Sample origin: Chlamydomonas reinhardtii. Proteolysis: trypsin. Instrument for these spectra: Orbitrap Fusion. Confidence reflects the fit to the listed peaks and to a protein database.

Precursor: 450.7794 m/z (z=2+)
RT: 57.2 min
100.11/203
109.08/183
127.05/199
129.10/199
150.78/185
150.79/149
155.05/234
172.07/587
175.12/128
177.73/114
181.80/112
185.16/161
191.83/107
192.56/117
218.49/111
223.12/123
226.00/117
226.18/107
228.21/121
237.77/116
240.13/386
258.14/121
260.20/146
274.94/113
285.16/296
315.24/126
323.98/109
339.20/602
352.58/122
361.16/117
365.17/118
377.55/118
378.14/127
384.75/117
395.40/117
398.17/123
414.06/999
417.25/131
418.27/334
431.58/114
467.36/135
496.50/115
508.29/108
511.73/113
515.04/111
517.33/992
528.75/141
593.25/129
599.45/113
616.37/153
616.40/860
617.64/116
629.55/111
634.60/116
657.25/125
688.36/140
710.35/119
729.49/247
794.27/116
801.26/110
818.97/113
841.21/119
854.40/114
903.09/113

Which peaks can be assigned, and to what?
129.10 = y1-H2O; 155.05 = b2-NH3; 172.07 = b2; 240.13 = VGT-H2O internal; 258.14 = VGT internal; 260.20 = y2; 285.16 = b3; 418.27 = y4; 517.33 = y5; 616.40 = y6; 729.49 = y7

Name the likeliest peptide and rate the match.
GNLVVGTIK
How sure: high

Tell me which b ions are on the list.
b2 and b3.

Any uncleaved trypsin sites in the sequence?
Missed sites: 0.

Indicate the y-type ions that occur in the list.
y2, y4, y5, y6 and y7.

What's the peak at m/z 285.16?
The ion b3 gives the peak at m/z 285.16; it corresponds to the first 3 residues (GNL), charge 1+.